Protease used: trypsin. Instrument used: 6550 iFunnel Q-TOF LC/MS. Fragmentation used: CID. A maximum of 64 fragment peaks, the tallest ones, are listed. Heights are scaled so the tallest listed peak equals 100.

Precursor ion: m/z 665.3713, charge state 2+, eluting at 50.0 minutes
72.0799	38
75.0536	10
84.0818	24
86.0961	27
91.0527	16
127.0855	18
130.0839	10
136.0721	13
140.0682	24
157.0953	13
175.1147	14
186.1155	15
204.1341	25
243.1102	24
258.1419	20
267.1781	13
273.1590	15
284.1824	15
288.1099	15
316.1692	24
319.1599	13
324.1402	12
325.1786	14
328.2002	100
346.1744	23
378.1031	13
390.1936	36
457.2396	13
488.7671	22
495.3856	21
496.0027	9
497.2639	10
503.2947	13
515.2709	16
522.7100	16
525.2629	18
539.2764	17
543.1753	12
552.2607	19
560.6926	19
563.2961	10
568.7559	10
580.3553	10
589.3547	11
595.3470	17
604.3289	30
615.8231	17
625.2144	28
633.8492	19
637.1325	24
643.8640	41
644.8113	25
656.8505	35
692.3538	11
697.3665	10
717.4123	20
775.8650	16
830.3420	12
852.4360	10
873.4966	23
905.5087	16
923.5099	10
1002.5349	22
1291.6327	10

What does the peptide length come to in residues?
A total of 13 residues.

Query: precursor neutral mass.
In daltons, 1328.728, from (m/z − 1.00728) × 2.

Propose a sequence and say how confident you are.
VGK(carb)EGVITIADGK
Estimated confidence: fairly high, 90%

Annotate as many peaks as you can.
204.1341 (y2); 319.1599 (y3); 390.1936 (y4); 604.3289 (y6); 717.4123 (y7); 873.4966 (y9); 1002.5349 (y10); 157.0953 (b2); 328.2002 (b3); 457.2396 (b4); 130.0839 (y1-NH3); 923.5099 (b9-NH3); 656.8505 (precursor-NH3 2+); 72.0799 (immonium V); 84.0818 (immonium K-NH3); 86.0961 (immonium L/I)

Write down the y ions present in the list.
y2, y3, y4, y6, y7, y9 and y10.

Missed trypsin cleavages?
There are none.

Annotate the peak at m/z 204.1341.
The peak at m/z 204.1341 is y2: the last 2 residues (GK), charge 1+.

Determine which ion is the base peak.
The peak at m/z 328.2002 is b3: the first 3 residues (VGK), charge 1+.